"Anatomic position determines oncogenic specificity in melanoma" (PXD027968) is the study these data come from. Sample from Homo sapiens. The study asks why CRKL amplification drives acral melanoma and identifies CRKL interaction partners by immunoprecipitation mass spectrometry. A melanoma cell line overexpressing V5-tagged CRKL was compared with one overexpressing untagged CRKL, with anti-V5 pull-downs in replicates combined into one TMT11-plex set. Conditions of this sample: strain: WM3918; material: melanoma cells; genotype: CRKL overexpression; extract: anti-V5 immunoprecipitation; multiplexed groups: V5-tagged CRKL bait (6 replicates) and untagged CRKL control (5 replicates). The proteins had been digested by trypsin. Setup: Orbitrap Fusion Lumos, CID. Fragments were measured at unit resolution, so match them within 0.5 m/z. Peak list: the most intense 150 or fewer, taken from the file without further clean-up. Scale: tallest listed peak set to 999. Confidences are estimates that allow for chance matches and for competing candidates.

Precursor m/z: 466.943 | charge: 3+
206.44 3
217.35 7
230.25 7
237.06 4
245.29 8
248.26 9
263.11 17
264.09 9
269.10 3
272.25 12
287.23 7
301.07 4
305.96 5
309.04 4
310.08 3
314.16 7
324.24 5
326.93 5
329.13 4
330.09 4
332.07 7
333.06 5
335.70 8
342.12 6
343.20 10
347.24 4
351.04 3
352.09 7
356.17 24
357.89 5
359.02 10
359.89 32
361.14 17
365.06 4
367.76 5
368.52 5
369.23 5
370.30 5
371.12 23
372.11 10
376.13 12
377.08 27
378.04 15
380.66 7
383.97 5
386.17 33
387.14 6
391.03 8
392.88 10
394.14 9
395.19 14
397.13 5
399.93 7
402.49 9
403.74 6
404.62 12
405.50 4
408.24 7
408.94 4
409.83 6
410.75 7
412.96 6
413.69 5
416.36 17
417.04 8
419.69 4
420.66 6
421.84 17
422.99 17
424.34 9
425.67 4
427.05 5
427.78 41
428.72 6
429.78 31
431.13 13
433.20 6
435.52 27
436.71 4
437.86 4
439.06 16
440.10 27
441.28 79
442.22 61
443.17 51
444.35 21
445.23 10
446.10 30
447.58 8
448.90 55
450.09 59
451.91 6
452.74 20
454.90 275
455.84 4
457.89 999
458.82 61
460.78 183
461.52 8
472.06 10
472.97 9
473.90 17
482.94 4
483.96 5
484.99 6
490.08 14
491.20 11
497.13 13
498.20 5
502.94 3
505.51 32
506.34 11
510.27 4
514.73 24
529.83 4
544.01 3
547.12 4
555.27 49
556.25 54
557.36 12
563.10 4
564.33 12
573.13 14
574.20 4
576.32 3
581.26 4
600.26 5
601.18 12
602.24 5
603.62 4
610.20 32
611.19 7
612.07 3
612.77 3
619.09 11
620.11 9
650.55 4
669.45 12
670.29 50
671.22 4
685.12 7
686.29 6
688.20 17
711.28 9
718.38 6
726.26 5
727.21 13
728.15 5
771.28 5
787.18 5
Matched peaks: 371.12 (y3 +VPR) | 440.10 (b2 +(+229.16)-IP) | 610.20 (b4 +GL) | 356.17 (b5++ +T) | 514.73 (b8++ +DTT) | 454.90 (b7-H2O++ or y4-NH3) | 460.78 (precursor-H2O+++) | 611.19 (b4 iso1)
Rank 1: (+229.16)-IPGLTDTTVPR
Probability correct: 0.99
Runners-up: none
Mods: a TMT 6/10/11-plex tag on the N-terminus
Chemical formula: C59[13C]4H108N15[15N]O19
Theoretical neutral mass: 1397.8081 Da
Matched intensity: 18%
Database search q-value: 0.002
From protein: Small ribosomal subunit protein eS6 (RPS6, P62753)
Location: 121-131
Measured neutral mass: 1397.807 Da
Residues the ladder does not order: I1-P2, G3-L4, D6-T8, V9-R11